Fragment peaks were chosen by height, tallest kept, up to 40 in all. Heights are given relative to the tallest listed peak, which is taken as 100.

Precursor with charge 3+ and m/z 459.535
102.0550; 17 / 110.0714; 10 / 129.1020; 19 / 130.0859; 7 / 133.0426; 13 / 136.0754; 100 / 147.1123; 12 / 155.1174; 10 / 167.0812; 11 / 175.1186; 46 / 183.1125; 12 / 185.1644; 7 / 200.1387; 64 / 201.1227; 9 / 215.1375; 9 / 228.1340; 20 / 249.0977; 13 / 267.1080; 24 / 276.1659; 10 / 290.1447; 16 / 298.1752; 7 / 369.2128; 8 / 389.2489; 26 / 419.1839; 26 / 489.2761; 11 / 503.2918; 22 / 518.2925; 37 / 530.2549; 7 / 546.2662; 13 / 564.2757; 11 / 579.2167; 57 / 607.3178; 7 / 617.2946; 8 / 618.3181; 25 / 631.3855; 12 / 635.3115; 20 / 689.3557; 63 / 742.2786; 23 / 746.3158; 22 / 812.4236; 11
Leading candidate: EHPSLAYC[Carbamidomethyl]EDR (prob. 0.99)
Formula: C57H85N17O21S; Bond coverage: 7 of 10; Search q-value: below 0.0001; Measured neutral mass: 1375.583 Da
Assigned peaks: y1 (175.1186) | y2 (290.1447) | y3 (419.1839) | y4 (579.2167) | y5 (742.2786) | b2 (267.1080) | b5 (564.2757) | b6 (635.3115) | b2-H2O (249.0977) | b5-H2O (546.2662) | a1 (102.0550) | a6 (607.3178) | SL-H2O internal (183.1125) | SL internal (201.1227) | PSL internal (298.1752) | PSLA internal (369.2128) | H immonium (110.0714) | C(cam) immonium (133.0426) | Y immonium (136.0754)

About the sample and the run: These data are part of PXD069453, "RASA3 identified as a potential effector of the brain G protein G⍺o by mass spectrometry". In terms of species, the sample is from Mus musculus. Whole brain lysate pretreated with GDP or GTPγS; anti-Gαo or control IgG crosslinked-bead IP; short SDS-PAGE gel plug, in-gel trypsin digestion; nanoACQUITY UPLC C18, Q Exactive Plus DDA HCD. The sample: material: whole brain lysate immunoprecipitate; treatment: control IgG IP; extract: gel plug in-gel tryptic digest. Protease for the digest: trypsin. Acquisition: HCD on Q Exactive Plus.